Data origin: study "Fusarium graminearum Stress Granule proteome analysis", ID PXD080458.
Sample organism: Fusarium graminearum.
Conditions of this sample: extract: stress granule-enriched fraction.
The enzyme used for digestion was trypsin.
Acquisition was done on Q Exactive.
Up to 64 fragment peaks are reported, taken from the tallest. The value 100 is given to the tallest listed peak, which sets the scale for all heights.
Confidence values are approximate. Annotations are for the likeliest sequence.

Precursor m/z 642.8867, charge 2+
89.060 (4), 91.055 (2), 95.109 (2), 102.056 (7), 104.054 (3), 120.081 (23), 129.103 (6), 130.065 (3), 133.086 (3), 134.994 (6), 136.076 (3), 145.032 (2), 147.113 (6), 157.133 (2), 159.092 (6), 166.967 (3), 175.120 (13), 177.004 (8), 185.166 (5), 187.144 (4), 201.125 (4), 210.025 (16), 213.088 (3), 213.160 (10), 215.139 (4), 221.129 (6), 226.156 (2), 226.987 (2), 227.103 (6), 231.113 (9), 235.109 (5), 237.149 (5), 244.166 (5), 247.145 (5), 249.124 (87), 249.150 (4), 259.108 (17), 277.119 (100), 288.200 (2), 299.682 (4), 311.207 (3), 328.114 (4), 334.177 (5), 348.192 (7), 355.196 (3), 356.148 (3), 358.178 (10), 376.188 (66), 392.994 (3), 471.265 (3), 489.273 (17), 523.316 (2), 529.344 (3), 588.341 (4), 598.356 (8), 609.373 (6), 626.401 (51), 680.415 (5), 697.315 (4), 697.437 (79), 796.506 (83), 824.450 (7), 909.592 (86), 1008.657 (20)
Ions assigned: 175.120 = y1, 288.200 = y2, 529.344 = y5, 626.401 = y6, 697.437 = y7, 796.506 = y8, 909.592 = y9, 1008.657 = y10, 277.119 = b2, 376.188 = b3, 489.273 = b4, 588.341 = b5, 609.373 = y6-NH3, 680.415 = y7-NH3, 259.108 = b2-H2O, 358.178 = b3-H2O, 471.265 = b4-H2O, 102.056 = a1, 249.124 = a2, 348.192 = a3, 185.166 = int VL-CO, 213.160 = int VL, 247.145 = int FV, 120.081 = immonium F
Best hit: (ac)-SFVLVAPAGLLR, favoured, 80% or none of these, outside chance, 20%